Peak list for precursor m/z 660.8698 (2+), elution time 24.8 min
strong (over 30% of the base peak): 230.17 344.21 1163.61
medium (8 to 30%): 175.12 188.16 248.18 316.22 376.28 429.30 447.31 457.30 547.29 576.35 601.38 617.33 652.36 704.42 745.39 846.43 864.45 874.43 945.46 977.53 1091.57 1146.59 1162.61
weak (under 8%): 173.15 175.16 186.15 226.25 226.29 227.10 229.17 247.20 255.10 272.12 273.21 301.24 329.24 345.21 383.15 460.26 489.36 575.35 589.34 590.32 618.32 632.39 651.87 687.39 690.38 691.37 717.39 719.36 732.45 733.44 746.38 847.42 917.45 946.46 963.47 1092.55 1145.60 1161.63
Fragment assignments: 376.28 [y1 +K[+229.1629]], 447.31 [y2 +A], 576.35 [y3 +E], 704.42 [y4 +Q], 864.45 [y5 +C[+57.0215]], 977.53 [y6 +I], 344.21 [b1 +[+229.1629]-N], 457.30 [b2 +I], 617.33 [b3 +C[+57.0215]], 745.39 [b4 +Q], 874.43 [b5 +E], 945.46 [b6 +A], 687.39 [y4-NH3], 846.43 [y5-H2O], 847.42 [y5-NH3], 316.22 [a1], 429.30 [a2], 589.34 [a3], 717.39 [a4], 651.87 [p-H2O(2+)], 652.36 [p-NH3(2+)], 230.17 [cleaved tag]
Best match: [+229.1629]-NIC[+57.0215]QEAK[+229.1629], 99%
Formula: C50[13C]8H99N13[15N]2O17S; Monoisotopic mass: 1319.7273 Da; Bonds covered: 6 of 6; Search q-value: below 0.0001

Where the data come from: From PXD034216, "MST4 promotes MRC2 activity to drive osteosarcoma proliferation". Organism(s): Homo sapiens. Experimental condition: strain: SaOS-2; material: osteosarcoma cells; tmt mix: MST4 overexpression and empty vector control, three replicates each. Peptides were generated by digestion with trypsin. Data were collected with HCD fragmentation on Orbitrap Fusion.